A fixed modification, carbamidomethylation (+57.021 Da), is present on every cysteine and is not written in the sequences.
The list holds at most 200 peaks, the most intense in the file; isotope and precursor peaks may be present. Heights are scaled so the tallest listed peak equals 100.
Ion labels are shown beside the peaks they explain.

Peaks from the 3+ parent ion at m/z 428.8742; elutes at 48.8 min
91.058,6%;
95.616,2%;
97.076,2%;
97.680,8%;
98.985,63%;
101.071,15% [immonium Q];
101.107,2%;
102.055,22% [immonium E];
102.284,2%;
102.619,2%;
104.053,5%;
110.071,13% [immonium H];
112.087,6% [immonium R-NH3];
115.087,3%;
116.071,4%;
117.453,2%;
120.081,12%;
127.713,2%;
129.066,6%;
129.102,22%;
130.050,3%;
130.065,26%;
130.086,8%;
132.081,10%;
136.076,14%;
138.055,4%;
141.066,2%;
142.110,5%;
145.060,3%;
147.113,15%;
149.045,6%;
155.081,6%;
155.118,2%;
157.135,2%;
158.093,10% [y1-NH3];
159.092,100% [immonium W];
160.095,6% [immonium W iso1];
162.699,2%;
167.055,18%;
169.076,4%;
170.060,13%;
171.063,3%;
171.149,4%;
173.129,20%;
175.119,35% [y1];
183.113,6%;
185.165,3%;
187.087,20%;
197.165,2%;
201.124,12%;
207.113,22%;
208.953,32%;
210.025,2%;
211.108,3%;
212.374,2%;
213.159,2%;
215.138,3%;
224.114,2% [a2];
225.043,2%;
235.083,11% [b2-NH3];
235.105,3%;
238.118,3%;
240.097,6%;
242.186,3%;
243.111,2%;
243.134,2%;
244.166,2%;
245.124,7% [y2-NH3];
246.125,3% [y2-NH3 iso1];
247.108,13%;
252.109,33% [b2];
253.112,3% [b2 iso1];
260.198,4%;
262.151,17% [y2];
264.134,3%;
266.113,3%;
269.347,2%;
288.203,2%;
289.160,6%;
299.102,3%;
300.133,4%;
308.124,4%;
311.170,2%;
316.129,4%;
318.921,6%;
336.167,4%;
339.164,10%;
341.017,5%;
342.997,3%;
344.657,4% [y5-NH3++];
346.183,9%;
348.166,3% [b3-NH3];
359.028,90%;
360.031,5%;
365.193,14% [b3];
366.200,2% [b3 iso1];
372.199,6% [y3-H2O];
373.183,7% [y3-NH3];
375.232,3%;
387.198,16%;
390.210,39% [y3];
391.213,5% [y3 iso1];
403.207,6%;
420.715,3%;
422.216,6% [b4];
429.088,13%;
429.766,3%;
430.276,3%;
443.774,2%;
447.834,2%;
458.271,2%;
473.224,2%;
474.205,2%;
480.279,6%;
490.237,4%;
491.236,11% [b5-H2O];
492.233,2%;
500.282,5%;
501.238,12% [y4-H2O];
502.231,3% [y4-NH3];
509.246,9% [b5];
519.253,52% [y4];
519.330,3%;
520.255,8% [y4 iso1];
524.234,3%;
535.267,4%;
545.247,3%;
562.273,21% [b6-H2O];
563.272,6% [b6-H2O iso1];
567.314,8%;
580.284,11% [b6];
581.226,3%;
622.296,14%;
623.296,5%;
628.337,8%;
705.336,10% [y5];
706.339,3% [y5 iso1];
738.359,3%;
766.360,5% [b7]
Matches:
#1 NHLGSAWEQSR 99%
Modifications: none; Molecular formula: C54H81N19O18; Backbone bonds with an ion: 9 of 10; Protein: Filaggrin (FLG, P20930); Position in protein: 1941-1951; Taxon: Homo sapiens; Order not fixed by the main ion series: N1-H2

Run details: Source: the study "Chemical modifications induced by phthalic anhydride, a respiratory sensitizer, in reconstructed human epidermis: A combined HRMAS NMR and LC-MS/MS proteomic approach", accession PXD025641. This sample is of Homo sapiens origin. Sample conditions: material: reconstructed human epidermis; treatment: phthalic anhydride (13C). Enzyme: trypsin. Data were collected on Q Exactive HF.